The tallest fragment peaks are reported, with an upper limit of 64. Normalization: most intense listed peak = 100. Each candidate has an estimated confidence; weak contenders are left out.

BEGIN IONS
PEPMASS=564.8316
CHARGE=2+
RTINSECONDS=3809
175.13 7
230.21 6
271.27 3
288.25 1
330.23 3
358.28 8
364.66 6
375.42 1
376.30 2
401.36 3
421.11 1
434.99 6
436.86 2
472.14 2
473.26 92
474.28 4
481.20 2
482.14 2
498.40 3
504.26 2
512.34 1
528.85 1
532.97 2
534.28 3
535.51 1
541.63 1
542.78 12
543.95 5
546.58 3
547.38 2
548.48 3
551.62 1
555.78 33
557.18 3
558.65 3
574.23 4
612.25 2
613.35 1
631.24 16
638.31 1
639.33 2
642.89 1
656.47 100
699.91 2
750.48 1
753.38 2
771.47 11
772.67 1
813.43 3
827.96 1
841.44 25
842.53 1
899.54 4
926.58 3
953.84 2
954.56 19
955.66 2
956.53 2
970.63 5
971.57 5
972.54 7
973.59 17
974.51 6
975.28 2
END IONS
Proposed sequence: [TMT6plex]-QDTGPLLR (99%)
Error: -1.3 ppm | Intensity explained: 72% | Bond coverage: 7 of 7 | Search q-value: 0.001 | Species: Paratrimastix pyriformis
Fragment assignments:
y1	175.13
y2-NH3	271.27
y2	288.25
a1	330.23
b1	358.28
y3	401.36
b2	473.26
b2+i	474.28
y4	498.40
precursor-H2O^2	555.78
b3-NH3	557.18
b3	574.23
b4	631.24
y6	656.47
y7	771.47
y7+i	772.67
a6	813.43
b6	841.44
b6+i	842.53
a7	926.58
b7	954.56
b7+i	955.66

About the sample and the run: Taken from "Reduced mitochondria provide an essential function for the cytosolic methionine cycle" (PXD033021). Sample: Paratrimastix pyriformis. Experimental condition: material: cells; tmt channels: differential centrifugation subcellular fractions (LOPIT). Cleavage enzyme: trypsin. Instrument: Orbitrap Fusion, CID. Fragment masses are of low resolution, good to about 0.5 m/z.